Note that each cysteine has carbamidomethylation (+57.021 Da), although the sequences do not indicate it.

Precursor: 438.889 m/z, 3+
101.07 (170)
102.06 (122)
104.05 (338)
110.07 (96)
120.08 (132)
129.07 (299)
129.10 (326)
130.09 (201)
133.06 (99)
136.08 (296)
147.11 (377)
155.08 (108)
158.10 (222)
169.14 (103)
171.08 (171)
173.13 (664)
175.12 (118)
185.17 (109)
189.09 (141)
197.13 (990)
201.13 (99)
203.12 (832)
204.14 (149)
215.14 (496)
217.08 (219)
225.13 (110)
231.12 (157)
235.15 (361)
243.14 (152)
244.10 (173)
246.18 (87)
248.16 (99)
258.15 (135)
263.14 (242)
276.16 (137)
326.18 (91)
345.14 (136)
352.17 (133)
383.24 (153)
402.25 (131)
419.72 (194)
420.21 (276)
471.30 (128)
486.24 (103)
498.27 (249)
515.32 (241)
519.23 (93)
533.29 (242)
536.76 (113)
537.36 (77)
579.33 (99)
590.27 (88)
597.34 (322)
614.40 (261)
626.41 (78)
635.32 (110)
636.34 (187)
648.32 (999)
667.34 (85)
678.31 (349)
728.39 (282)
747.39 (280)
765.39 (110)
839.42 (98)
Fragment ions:
- y1 +K, 147.11
- y2 +V, 246.18
- y3 +H, 383.24
- y4 +D, 498.27
- y5 +V, 597.34
- y6 +M, 728.39
- y9 2+ +TDQ, 536.76
- b2 +EI, 243.14
- y1-H2O, 129.10
- y1-NH3, 130.09
- y5-H2O, 579.33
- y7-NH3, 839.42
- y7-H2O 2+, 419.72
- y7-NH3 2+, 420.21
- b2-H2O, 225.13
- b3-H2O, 326.18
- a1, 102.06
- a2, 215.14
- int(TDQ), 345.14
- int(VDH), 352.17
- Q immonium, 101.07
- M immonium, 104.05
- H immonium, 110.07
Rank 1: EITDQMVDHVK
Chance of being right: 99%
Chemical formula: C55H91N15O20S; Calculated monoisotopic mass: 1313.6286 Da; Share of listed intensity explained: 32%; Protein match: Uncharacterized protein (CKN69_11470, A0A2R8A1N8); Location: 24-34; Species: Carnobacterium divergens; Observed mass: 1313.645 Da

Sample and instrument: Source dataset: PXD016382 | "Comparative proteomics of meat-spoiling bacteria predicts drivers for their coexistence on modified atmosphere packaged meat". Sample details: material: bacterial cells; medium: meat simulation medium; time: exponential growth phase. Protease: trypsin. Setup: Q Exactive HF-X, HCD.